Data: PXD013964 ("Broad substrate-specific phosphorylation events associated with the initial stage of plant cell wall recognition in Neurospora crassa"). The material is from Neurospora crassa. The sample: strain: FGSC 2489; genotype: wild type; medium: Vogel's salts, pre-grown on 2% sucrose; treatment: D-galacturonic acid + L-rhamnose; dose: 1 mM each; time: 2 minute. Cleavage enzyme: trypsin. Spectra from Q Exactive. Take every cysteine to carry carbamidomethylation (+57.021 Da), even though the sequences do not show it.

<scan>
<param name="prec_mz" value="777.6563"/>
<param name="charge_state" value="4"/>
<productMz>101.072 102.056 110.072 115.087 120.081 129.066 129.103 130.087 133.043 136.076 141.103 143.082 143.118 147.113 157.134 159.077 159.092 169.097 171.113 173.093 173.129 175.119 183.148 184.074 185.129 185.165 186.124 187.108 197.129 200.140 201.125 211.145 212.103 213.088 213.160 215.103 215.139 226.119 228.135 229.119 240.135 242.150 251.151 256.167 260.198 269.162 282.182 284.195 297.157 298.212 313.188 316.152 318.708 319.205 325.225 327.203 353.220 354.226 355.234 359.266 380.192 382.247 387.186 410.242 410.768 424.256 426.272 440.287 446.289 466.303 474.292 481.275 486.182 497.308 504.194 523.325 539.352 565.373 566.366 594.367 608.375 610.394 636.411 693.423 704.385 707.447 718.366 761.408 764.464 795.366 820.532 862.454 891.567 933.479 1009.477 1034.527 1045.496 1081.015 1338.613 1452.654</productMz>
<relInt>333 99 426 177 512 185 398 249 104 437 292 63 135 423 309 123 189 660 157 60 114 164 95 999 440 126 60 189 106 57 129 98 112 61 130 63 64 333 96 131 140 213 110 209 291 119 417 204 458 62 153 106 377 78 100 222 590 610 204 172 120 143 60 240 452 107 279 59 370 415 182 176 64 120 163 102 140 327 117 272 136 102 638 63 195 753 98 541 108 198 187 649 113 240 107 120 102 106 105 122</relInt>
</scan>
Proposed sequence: GAPAIAIVAALAASVELHNGSCTATGTEDVIK
Posterior probability: 0.99
Other possibilities: none found
Modifications: only the fixed ones
Molecular formula: C133H223N37O46S
Theoretical neutral mass: 3106.5969 Da
Protein: Methylthioribose-1-phosphate isomerase (mri-1, Q7S4G7)
Residues: 48-79
Neutral mass: 3106.596 Da
Residues the ladder does not order: G1-A2, A10-A13, S14-L17, G20-C22, T27-E28
Interpreted peaks: a2 (101.072), E immonium (102.056), H immonium (110.072), b2 (129.066), y1-H2O (129.103), y1-NH3 (130.087), C(cam) immonium (133.043), y1 (147.113), b3 (226.119), int. APA (240.135), int. VAA (242.150), int. AIA (256.167), y2 (260.198), a4 (269.162), int. PAI (282.182), int. AIV (284.195), b4 (297.157), int. IAI (298.212), int. SVE (316.152), int. AALA (327.203), int. APAI (353.220), int. AIVA (355.234), y3 (359.266), int. ELH (380.192), a5 (382.247), int. ASVE (387.186), b5 (410.242), int. PAIAI (466.303), y4 (474.292), b6 (481.275), int. PAIAIV (565.373), a7 (566.366), b7 (594.367), b8 (693.423), y6 (704.385), y7 (761.408), b9 (764.464), y15²⁺ (795.366), y8 (862.454), y9 (933.479), y19²⁺ (1009.477), y10 (1034.527), y13 (1338.613), y14 (1452.654)